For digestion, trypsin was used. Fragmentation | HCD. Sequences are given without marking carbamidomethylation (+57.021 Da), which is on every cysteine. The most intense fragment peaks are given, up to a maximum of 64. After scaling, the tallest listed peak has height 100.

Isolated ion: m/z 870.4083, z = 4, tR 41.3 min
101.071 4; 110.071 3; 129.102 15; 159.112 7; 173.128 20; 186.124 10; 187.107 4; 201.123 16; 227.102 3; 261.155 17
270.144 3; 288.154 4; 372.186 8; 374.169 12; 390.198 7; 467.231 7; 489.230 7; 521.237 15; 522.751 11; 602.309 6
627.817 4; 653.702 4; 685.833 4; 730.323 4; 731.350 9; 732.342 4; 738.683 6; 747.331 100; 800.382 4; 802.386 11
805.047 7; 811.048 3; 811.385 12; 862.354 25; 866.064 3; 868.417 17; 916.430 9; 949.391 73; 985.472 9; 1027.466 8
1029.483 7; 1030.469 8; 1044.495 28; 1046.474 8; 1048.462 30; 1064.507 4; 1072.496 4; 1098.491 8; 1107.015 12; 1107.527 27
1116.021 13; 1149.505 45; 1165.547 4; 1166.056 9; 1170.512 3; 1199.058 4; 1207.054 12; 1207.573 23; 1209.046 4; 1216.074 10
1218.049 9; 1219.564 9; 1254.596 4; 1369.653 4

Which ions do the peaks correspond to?
261.155 y2, 390.198 y3, 521.237 y4, 747.331 y6, 374.169 y6(2+), 862.354 y7, 949.391 y8, 1048.462 y9, 1149.505 y10, 1218.049 y22(2+), 1098.491 y30(3+), 186.124 b2, 489.230 b5, 602.309 b6, 731.350 b7, 802.386 b8, 916.430 b9, 1044.495 b10, 522.751 b10(2+), 627.817 b12(2+), 985.472 b18(2+), 1072.496 b20(2+), 1116.021 b21(2+), 1165.547 b22(2+), 1216.074 b23(2+), 811.048 b23(3+), 1030.469 b29(3+), 129.102 y1-H2O, 372.186 y3-H2O, 1209.046 y22-H2O(2+), 270.144 b3-NH3, 1027.466 b10-NH3, 1107.015 b21-H2O(2+), 1107.527 b21-NH3(2+), 1207.054 b23-H2O(2+), 1207.573 b23-NH3(2+), 159.112 int SV-CO, 173.128 int VT-CO, 187.107 int SV, 201.123 int VT, 227.102 int PE, 288.154 int SVT, 101.071 immonium Q, 1166.056 b22(2+) 13C

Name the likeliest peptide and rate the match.
GKTSDIEANQPLETNKENSSSVTVSDPEMENK (99%)

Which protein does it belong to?
UBAP1-MVB12-associated (UMA)-domain containing protein 1 (UMAD1, C9J7I0), residues 40 to 71.

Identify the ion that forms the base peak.
The m/z 747.331 peak is y6, meaning the last 6 residues (PEMENK), charge 1+.

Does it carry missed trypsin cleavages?
Uncut after K2 and K16; total 2.

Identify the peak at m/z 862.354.
The peak at m/z 862.354 is assigned to y7, which represents the last 7 residues (DPEMENK), charge 1+.